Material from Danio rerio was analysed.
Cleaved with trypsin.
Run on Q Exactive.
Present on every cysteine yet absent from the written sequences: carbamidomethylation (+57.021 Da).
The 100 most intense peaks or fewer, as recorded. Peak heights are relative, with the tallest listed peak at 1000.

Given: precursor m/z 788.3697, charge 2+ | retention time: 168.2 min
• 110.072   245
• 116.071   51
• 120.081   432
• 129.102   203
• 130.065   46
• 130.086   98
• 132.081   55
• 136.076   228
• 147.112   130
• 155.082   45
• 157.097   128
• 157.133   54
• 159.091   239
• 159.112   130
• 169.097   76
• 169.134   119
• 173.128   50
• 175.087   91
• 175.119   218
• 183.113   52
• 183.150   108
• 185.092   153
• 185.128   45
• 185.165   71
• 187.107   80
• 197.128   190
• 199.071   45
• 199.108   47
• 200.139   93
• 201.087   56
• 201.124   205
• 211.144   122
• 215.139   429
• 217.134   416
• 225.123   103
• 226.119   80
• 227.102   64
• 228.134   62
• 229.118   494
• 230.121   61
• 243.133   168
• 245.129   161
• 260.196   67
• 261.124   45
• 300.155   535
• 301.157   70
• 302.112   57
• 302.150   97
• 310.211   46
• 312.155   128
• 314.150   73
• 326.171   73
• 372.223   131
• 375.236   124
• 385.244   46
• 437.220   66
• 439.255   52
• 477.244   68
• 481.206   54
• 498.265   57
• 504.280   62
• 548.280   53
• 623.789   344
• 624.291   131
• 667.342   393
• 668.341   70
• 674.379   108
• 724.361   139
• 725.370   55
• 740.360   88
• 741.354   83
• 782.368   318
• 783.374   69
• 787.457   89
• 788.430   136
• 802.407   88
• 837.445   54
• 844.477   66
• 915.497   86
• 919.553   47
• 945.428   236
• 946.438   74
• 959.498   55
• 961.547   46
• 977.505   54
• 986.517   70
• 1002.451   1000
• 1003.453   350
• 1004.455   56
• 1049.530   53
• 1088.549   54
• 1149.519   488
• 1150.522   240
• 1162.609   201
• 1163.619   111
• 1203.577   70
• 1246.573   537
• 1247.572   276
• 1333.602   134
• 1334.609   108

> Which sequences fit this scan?
ELSPFGYDYESLR
Match confidence: almost certain

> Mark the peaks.
120.081 (Imm-F) | 136.076 (Imm-Y) | 157.097 (int(SP-CO)) | 173.128 (int(LS-CO)) | 175.119 (y1+) | 183.113 (int(LS-H2O)) | 185.092 (int(SP)) | 201.124 (int(LS)) | 215.139 (a2+) | 217.134 (int(PF-CO)) | 225.123 (b2-H2O+) | 243.133 (b2+) | 245.129 (int(PF)) | 302.150 (int(PFG)) | 312.155 (b3-H2O+) | 375.236 (y3+) | 504.280 (y4+) | 623.789 (y10++) | 624.291 (y10++ iso1) | 667.342 (y5+) | 668.341 (y5+ iso1) | 782.368 (y6+) | 783.374 (y6+ iso1) | 945.428 (y7+) | 946.438 (y7+ iso1) | 1002.451 (y8+) | 1003.453 (y8+ iso1) | 1004.455 (y8+ iso2) | 1149.519 (y9+) | 1150.522 (y9+ iso1) | 1246.573 (y10+) | 1247.572 (y10+ iso1) | 1333.602 (y11+) | 1334.609 (y11+ iso1)